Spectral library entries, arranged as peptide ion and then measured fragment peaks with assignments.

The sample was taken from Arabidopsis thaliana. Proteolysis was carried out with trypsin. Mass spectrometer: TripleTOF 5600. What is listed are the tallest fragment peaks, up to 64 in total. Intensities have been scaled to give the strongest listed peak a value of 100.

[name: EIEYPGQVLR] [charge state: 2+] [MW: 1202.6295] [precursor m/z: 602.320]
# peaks
102.055   2 "a1"
129.065   5
136.077   7 "immonium Y"
175.122   3 "y1"
197.129   6
215.138   15 "a2"
225.122   6 "b2-H2O"
233.100   2
243.134   5 "b2"
247.112   2
265.113   2
283.140   6 "internal-PGQ"
288.202   3 "y2"
326.179   2
335.205   6 "y6++"
354.169   13 "b3-H2O"
354.218   2
372.174   9 "b3"
382.199   2
387.277   2 "y3"
416.740   3 "y7++"
422.208   3
439.215   2
481.261   2 "y8++"
515.334   2 "y4"
517.236   4 "b4-H2O"
535.242   3 "b4"
572.352   11 "y5"
652.376   3 "y6-NH3"
669.405   100 "y6"
680.271   1
751.340   1
759.335   1
777.330   1
814.462   1
819.349   2
832.461   20 "y7"
898.455   1
943.503   4 "y8-H2O"
961.502   24 "y8"
971.525   1
975.456   2
1012.388   1
1084.454   1
Estimated probability: 0.99

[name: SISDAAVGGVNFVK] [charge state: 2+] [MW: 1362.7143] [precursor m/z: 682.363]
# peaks
128.109   4
129.102   5 "y1-H2O"
147.115   6 "y1"
159.115   6
173.129   42 "a2"
177.130   6
187.072   5 "internal-DA"
201.122   9 "b2"
207.061   6
246.179   8 "y2"
262.121   7 "internal-NF"
265.108   20
274.102   20 "internal-SDA"
283.121   15
291.183   32
324.127   11
341.161   19
345.140   13 "internal-SDAA"
359.168   11
375.241   10 "y3-H2O"
376.161   12
376.268   38
430.208   12
456.212   19 "b5-H2O"
507.294   19 "y4"
527.247   24 "b6-H2O"
529.279   11
545.260   14 "b6"
574.300   10
588.242   11
626.313   16 "b7-H2O"
628.325   9
633.317   10
644.327   18 "b7"
663.383   20 "y6"
664.294   9
701.346   8 "b8"
702.328   5
720.404   100 "y7"
737.404   6
758.375   3 "b9"
802.455   3 "y8-NH3"
819.475   71 "y8"
831.383   3
857.448   6 "b10"
879.483   3
887.630   3
890.512   50 "y9"
961.547   23 "y10"
1017.487   3
1076.584   13 "y11"
1118.549   6 "b12"
1145.590   5 "y12-H2O"
1163.606   58 "y12"
1164.524   3
1217.604   9 "b13"
Estimated probability: 0.99

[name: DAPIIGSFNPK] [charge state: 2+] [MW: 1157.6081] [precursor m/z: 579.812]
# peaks
120.081   11 "immonium F"
130.087   14 "y1-NH3"
159.079   10 "a2"
175.118   11
183.146   23
184.134   10
211.144   20 "internal-PI"
244.167   24 "y2"
256.121   13
264.172   10
284.125   24 "b3"
292.125   10
296.139   10
324.235   10
341.186   19 "y3-NH3"
397.207   39 "b4"
432.255   20
439.163   11
469.170   11
485.195   10
486.779   82 "y9++"
510.289   11 "b5"
562.234   16
592.308   15 "y5"
649.331   98 "y6"
719.373   10
744.411   6 "y7-H2O"
754.381   6
762.405   100 "y7"
782.405   6
789.406   6
834.408   7
875.505   40 "y8"
876.365   6
900.311   3
900.366   3
970.575   6
972.556   26 "y9"
1001.453   6
1361.452   3
1367.544   3
1412.712   3
1446.575   3
1459.732   3
1539.738   3
1542.106   3
1648.691   3
Estimated probability: 0.99

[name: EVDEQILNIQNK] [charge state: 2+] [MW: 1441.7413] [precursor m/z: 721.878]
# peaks
102.055   6 "a1"
105.071   23
129.097   6
147.114   6 "y1"
183.114   8
201.123   19 "a2"
211.109   8 "b2-H2O"
215.106   8
228.132   10 "internal-LN"
240.100   12
242.150   12 "internal-QI"
244.135   10
245.075   21 "internal-DE"
261.152   17 "y2"
326.136   20 "b3-H2O"
329.147   19
341.213   17
371.210   23
372.187   35 "y3-NH3"
373.140   17
389.214   29 "y3"
427.179   8
428.208   19
455.180   23 "b4-H2O"
472.208   8
486.204   12
502.298   36 "y4"
541.304   10 "y9-H2O++"
583.241   22 "b5-H2O"
599.306   13 "y5-NH3"
601.270   12
616.339   69 "y5"
645.335   27
678.328   8
696.318   23 "b6-H2O"
713.378   10 "parent-NH3++"
714.333   25 "b6"
729.427   100 "y6"
758.396   10
809.419   13 "b7-H2O"
815.433   10
827.411   19 "b7"
842.503   58 "y7"
902.456   23
941.445   11 "b8"
953.541   17 "y8-NH3"
970.564   48 "y8"
971.600   4
972.478   7
1015.556   20
1036.534   10 "b9-H2O"
1037.515   8 "b9-NH3"
1054.544   29 "b9"
1081.575   6
1099.621   15 "y9"
1100.594   4
1182.603   4 "b10"
1196.651   4
1198.647   4
1214.638   60 "y10"
1296.621   4 "b11"
1496.705   2
1531.487   2
1984.689   2
Estimated probability: 0.99